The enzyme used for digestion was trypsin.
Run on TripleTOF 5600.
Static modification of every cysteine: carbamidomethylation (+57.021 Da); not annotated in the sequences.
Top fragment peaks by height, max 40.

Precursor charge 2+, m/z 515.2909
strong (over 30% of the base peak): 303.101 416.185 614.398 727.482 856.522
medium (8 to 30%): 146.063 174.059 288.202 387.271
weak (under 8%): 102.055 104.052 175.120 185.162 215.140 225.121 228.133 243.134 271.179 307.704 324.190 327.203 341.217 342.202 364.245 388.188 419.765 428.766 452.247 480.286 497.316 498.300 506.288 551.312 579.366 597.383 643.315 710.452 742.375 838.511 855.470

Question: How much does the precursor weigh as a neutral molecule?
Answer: 1028.567 Da, calculated as (m/z − 1.00728) × 2.

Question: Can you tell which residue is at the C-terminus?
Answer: Arginine, i.e. R.

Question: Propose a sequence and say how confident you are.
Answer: [Acetyl]-MELVQVLR
Posterior probability: 0.99
Also possible: nothing close

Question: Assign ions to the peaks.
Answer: 102.055 -> imm E, 104.052 -> imm M, 146.063 -> a1, 174.059 -> b1, 175.120 -> y1, 215.140 -> internal EL-CO, 228.133 -> internal VQ, 243.134 -> internal EL, 271.179 -> y2-NH3, 288.202 -> y2, 303.101 -> b2, 307.704 -> y5++, 324.190 -> internal ELV-H2O, 327.203 -> internal VQV, 341.217 -> internal LVQ, 342.202 -> internal ELV, 364.245 -> y6++, 387.271 -> y3, 388.188 -> a3, 416.185 -> b3, 419.765 -> y7-H2O++, 428.766 -> y7++, 497.316 -> y4-H2O, 498.300 -> y4-NH3, 506.288 -> precursor-H2O++, 614.398 -> y5, 643.315 -> b5, 710.452 -> y6-NH3, 727.482 -> y6, 742.375 -> b6, 838.511 -> y7-H2O, 855.470 -> b7, 856.522 -> y7

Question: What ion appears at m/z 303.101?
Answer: It is b2 at m/z 303.101: the first 2 residues (ME), charge 1+.

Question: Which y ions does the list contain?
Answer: y1, y2, y3, y5, y6 and y7.